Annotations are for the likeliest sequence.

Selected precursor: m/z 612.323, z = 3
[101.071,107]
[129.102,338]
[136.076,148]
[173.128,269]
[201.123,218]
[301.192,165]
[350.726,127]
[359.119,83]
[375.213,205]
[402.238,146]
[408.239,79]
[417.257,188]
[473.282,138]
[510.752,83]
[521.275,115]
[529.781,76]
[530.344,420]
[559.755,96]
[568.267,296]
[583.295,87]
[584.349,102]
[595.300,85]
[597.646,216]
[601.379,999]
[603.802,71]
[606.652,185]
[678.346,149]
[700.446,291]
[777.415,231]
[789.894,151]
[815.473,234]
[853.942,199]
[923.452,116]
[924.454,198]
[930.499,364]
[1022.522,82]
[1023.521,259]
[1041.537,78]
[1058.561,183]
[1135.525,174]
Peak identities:
  101.071 imm. Q
  129.102 b2^2+
  136.076 imm. Y
  301.192 y5^2+
  350.726 y6^2+
  359.119 internal-QDD
  408.239 y7^2+
  417.257 y3
  510.752 b8^2+
  521.275 y9-17^2+
  529.781 y9^2+
  530.344 y4
  559.755 b9-17^2+
  568.267 b9^2+
  584.349 y5-17
  601.379 y5
  606.652 prec-17^3+
  678.346 b5
  700.446 y6
  777.415 b6
  789.894 y13^2+
  815.473 y7
  853.942 y14^2+
  930.499 y8
  1041.537 y9-17
  1058.561 y9
  1135.525 b9
First choice: KKEEYVQDDVALNRK (probable)
Mods: none
Matched intensity: 73%
Cleavages seen: 10 of 14
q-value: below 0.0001
Measured neutral mass: 1833.947 Da
Order taken from the database: E3-Y5, N13-K15

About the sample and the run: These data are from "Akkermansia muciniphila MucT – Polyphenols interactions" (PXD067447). Sample organism: Akkermansia muciniphila ATCC BAA-835. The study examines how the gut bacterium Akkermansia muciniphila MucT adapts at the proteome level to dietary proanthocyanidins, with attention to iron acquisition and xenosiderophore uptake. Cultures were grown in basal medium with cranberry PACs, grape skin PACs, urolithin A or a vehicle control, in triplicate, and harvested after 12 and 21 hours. Sample details: strain: MucT (ATCC BAA-835); material: cells; medium: basal medium; treatment: vehicle control; time: 21 h. Protein cleavage by trypsin. Instrument: Orbitrap Exploris 480; fragmentation: HCD.